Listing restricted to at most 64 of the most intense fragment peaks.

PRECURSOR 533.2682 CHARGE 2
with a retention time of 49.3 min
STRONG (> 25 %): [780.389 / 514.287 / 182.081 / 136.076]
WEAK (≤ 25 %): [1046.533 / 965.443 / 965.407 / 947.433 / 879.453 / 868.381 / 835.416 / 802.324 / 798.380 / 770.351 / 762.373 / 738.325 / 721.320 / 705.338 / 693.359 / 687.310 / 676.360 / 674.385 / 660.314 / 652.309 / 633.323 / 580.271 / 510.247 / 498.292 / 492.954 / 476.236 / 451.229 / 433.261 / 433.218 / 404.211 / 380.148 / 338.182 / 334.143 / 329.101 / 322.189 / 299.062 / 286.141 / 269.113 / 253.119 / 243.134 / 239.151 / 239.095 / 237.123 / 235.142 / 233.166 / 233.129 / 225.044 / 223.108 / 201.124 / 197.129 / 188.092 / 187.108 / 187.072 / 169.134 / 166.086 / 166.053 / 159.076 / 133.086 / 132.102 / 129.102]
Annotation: 780.389 -> y(6) | 693.359 -> y(5) | 187.072 -> b(2) | 580.271 -> y(4) | 879.453 -> y(7) | 159.076 -> a(2) | 451.229 -> y(3) | 166.086 -> y(1) | 762.373 -> y(6)-H2O | 286.141 -> b(3) | 338.182 -> y(5)-H2O++ | 433.218 -> y(3)-H2O | 322.189 -> y(2)
Best match: DAVSLEERF
P(correct): 0.99
Modified residues: none; Calculated mass: 1064.5138 Da; Share of listed intensity explained: 34%; Bonds covered: 7 of 8; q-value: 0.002; Organism: Homo sapiens; Measured neutral mass: 1064.522 Da

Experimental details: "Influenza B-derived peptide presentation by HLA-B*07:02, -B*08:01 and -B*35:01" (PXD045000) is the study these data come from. Sampled organism(s): Homo sapiens. Cryomilled cell lysis, HLA-I immunoaffinity purification with W6/32, acid elution, RP-HPLC fractionation pooled into 9 pools, iRT peptides spiked; DDA LC-MS/MS on Q Exactive Plus. Sample details: strain: C1R.B*35:01; material: B-lymphoblastoid cells; genotype: transfected with HLA-B*35:01; treatment: uninfected; extract: HLA class I peptides immunopurified with W6/32 antibody; fraction: pool 9. Protease treatment was omitted before the peptides were measured.